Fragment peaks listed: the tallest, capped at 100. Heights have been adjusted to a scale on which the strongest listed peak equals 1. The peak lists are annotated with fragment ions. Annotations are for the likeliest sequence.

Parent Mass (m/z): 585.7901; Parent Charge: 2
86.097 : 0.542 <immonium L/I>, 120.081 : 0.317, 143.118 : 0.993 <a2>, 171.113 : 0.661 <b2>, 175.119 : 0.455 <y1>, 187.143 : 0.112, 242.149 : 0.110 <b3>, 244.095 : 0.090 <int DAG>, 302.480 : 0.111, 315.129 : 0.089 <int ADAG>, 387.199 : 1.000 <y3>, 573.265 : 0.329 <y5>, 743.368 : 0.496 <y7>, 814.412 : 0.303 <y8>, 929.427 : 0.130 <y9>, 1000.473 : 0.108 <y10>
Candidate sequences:
1) GLADAGLADPDR, 0.99
Theoretical neutral mass: 1169.5677 Da | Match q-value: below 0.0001 | Observed mass: 1169.566 Da | Residues whose order the peaks leave open: G1-L2, G6-L7, A8-D9, P10-D11

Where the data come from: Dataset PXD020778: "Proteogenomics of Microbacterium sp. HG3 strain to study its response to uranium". The sample was taken from Microbacterium sp. Experimental condition: strain: HG3. Proteins were digested with trypsin. Instrument for these spectra: Q Exactive HF.